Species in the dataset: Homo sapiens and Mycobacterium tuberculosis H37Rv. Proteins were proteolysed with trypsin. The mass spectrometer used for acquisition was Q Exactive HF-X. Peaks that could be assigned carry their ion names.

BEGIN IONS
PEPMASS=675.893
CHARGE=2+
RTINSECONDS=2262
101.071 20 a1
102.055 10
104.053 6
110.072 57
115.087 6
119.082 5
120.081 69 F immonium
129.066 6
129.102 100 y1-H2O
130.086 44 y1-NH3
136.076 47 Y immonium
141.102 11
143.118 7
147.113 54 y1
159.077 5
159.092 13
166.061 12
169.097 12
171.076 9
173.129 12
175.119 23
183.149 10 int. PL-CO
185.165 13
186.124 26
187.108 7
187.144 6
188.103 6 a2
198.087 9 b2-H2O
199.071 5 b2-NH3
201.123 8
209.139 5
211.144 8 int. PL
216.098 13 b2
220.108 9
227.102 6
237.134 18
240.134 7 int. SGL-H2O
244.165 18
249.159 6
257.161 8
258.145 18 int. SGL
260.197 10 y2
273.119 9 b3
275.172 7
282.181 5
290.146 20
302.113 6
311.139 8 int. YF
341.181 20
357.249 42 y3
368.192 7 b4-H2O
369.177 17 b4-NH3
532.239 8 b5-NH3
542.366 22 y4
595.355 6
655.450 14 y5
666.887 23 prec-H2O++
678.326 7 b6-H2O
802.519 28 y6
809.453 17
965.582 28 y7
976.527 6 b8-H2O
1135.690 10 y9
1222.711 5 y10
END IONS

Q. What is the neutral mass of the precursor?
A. Neutral mass: 1349.771 Da; formula: (m/z − 1.00728) × 2.

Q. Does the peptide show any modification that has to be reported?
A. Yes, this peptide carries carbamidomethylation on K8.

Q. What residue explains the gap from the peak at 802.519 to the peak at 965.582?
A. The gap equals 163.063 and corresponds to tyrosine (Y), which has a residue mass of 163.063.

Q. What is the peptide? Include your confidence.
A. QSGLYFIK[Carbamidomethyl]PLK (90%)

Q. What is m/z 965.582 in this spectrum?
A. The ion y7 gives the peak at m/z 965.582; it corresponds to the last 7 residues (YFIKPLK), charge 1+.

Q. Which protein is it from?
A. Fibrinogen gamma chain (FGG, P02679, Homo sapiens), residues 189 to 199.

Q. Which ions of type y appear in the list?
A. y1, y2, y3, y4, y5, y6, y7, y9 and y10.